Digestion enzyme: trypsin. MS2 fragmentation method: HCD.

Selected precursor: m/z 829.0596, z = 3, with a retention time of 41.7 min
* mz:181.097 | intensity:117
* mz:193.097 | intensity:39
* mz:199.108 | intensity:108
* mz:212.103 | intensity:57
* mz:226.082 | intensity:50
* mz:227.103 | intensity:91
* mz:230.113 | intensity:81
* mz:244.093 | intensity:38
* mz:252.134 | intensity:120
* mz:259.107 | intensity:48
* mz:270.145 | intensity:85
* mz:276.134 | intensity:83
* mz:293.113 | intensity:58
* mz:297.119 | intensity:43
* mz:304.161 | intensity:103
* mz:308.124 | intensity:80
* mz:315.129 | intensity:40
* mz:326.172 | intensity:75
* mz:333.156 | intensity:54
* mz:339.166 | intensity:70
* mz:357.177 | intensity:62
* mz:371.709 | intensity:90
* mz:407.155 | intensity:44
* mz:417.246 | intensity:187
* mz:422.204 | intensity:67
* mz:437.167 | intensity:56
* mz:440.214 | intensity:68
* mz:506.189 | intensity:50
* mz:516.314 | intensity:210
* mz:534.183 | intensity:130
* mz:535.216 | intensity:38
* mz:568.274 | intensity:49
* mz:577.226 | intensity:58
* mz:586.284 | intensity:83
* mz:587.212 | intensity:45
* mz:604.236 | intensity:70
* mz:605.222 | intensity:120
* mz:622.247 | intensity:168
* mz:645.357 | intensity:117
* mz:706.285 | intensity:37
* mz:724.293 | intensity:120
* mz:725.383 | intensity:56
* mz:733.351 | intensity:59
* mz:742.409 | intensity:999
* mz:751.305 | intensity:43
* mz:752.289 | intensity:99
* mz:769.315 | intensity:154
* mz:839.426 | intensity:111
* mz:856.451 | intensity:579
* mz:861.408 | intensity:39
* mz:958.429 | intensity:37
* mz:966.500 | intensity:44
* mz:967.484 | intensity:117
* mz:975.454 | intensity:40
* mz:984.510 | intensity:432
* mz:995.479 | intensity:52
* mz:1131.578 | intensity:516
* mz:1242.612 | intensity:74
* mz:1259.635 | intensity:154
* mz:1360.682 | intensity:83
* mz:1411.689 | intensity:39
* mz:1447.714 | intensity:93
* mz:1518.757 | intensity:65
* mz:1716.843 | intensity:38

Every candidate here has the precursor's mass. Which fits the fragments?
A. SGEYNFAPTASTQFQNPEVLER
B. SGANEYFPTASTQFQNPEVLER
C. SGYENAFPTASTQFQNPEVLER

(C)

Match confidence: near certain, 99%
Peaks accounted for: y2 at 304.161, y3 at 417.246, y4 at 516.314, y5 at 645.357, y6 at 742.409, y6++ at 371.709, y7 at 856.451, y8 at 984.510, y9 at 1131.578, y10 at 1259.635, y11 at 1360.682, y12 at 1447.714, y13 at 1518.757, y15 at 1716.843, b3 at 308.124, b4 at 437.167, b6 at 622.247, b7 at 769.315, y6-NH3 at 725.383, y7-NH3 at 839.426, y8-H2O at 966.500, y8-NH3 at 967.484, y10-NH3 at 1242.612, b5-NH3 at 534.183, b6-H2O at 604.236, b6-NH3 at 605.222, b7-H2O at 751.305, b7-NH3 at 752.289, PT-H2O internal at 181.097, PT internal at 199.108, NP internal at 212.103, EN-H2O internal at 226.082, PE internal at 227.103, TQ internal at 230.113, EN internal at 244.093, PTA-H2O internal at 252.134, PTA internal at 270.145, QF internal at 276.134, YE internal at 293.113, ENA-H2O internal at 297.119, ENA internal at 315.129, PEV internal at 326.172, NAF internal at 333.156, PTAS internal at 357.177, YEN internal at 407.155, NPEV internal at 440.214, PTASTQ internal at 586.284